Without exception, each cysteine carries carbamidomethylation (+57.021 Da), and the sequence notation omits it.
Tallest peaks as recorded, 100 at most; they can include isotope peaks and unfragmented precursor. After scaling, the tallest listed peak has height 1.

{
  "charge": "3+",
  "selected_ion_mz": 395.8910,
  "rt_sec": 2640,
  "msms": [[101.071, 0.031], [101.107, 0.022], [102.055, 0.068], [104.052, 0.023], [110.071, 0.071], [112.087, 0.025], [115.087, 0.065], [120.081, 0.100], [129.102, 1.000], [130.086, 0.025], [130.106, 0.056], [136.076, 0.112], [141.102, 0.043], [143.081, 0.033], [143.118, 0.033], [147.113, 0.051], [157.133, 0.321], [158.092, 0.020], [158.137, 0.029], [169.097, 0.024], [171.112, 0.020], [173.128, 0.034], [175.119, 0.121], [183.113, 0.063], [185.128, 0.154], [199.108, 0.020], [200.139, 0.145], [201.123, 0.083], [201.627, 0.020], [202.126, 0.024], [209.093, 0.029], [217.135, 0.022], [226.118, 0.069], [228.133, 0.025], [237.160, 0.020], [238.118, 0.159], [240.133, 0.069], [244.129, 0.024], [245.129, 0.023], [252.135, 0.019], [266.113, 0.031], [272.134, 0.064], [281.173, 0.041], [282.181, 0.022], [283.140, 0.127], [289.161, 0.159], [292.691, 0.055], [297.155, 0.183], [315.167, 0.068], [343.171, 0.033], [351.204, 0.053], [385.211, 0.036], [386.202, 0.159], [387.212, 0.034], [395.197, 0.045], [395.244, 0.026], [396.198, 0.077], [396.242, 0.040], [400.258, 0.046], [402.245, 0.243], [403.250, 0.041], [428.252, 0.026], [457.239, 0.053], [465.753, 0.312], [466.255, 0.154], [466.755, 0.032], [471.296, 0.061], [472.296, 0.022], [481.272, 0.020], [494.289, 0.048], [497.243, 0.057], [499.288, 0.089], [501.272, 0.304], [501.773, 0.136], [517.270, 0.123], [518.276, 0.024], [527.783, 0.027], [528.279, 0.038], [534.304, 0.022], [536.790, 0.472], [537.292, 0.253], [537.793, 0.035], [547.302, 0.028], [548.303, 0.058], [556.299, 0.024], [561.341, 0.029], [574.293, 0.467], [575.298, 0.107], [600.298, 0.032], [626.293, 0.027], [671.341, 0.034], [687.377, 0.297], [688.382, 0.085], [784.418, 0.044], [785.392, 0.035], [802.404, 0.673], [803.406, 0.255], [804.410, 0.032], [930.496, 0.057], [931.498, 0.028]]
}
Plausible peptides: {"LAAKDIGDINR": "near certain, 99%"}
Modified residues: none; Elemental formula: C50H88N16O17; Calculated monoisotopic mass: 1184.6513 Da
Annotation: 101.11 imm K | 112.09 imm R-NH3 | 115.09 int(AA-CO) | 143.08 int(AA) | 143.12 int(IG-CO) | 157.13 a2 | 158.09 y1-NH3 | 158.14 a2 M+1 | 171.11 int(IG) | 175.12 y1 | 185.13 b2 | 200.14 int(AK) | 201.63 y3^2 | 228.13 int(IN) | 244.13 int(KD) | 272.13 y2-NH3 | 289.16 y2 | 315.17 int(AKD) | 386.20 int(AAKD) | 402.25 y3 | 403.25 y3 M+1 | 428.25 int(AKDI) | 457.24 y8-NH3^2 | 465.75 y8^2 | 466.26 y8^2 M+1 | 466.76 y8^2 M+2 | 481.27 b5-H2O | 499.29 b5 | 501.27 y9^2 | 501.77 y9^2 M+1 | 517.27 y4 | 518.28 y4 M+1 | 527.78 y10-H2O^2 | 528.28 y10-NH3^2 | 536.79 y10^2 | 537.29 y10^2 M+1 | 537.79 y10^2 M+2 | 574.29 y5 | 575.30 y5 M+1 | 687.38 y6 | 688.38 y6 M+1 | 784.42 b8 | 802.40 y7 | 803.41 y7 M+1 | 804.41 y7 M+2 | 930.50 y8 | 931.50 y8 M+1

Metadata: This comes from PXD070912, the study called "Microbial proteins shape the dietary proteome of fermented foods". Conditions of this sample: material: tempeh; extract: SDS lysate, S-Trap tryptic peptides. Protease for the digest: trypsin. MS instrument: Orbitrap Exploris 480 | fragmentation: HCD.